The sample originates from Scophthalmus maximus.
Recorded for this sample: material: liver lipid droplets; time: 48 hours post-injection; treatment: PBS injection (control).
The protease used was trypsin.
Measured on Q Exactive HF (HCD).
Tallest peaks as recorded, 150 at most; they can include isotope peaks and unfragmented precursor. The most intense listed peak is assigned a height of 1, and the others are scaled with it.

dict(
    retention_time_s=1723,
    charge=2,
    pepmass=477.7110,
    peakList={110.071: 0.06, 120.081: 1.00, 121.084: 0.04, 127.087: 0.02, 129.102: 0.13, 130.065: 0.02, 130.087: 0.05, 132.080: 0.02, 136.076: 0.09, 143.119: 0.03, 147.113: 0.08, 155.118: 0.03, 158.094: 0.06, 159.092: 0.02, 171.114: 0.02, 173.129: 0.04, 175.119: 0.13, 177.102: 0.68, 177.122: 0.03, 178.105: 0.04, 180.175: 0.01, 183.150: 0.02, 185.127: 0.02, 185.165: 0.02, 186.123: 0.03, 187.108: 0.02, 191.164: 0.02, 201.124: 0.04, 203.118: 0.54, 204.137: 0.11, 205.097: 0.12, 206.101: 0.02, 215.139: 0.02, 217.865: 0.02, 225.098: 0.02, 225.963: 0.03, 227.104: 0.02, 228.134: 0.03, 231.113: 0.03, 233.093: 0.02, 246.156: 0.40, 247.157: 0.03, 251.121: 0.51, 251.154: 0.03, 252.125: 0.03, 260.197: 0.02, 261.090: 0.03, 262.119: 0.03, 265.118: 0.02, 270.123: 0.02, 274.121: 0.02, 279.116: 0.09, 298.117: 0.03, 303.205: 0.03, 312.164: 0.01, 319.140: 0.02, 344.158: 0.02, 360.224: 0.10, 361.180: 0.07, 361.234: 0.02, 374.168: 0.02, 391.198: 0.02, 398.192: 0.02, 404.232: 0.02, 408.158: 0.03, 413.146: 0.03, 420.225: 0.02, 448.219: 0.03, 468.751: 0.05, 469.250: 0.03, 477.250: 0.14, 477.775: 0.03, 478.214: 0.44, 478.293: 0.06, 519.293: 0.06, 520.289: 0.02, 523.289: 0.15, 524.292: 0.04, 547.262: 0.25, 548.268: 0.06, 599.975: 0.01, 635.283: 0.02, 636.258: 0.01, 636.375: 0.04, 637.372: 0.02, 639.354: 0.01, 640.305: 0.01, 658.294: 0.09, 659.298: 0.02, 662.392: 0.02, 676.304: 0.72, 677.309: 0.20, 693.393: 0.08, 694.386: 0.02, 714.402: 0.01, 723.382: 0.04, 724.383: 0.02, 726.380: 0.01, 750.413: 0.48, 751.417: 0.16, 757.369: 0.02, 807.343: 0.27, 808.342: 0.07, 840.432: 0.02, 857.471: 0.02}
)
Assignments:
175.119 y1 +R
246.156 y2 +A
361.180 y3 +D
547.262 y4 +W
676.304 y5 +E
807.343 y6 +M
279.116 b2 +FM
408.158 b3 +E
158.094 y1-NH3
344.158 y3-NH3
658.294 y5-H2O
251.121 a2
233.093 int(ME-CO)
261.090 int(ME)
120.081 immonium F
159.092 immonium W
121.084 immonium F isotope
247.157 y2 isotope
252.125 a2 isotope
548.268 y4 isotope
659.298 y5-H2O isotope
677.309 y5 isotope
808.342 y6 isotope
Potential peptides:
1. FMEWDAR - 99%
Modifications: none | Theoretical neutral mass: 953.4065 Da | Error: +1.0 ppm | Matched intensity: 45% | Backbone bonds with an ion: 6 of 6 | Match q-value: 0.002 | Observed mass: 953.407 Da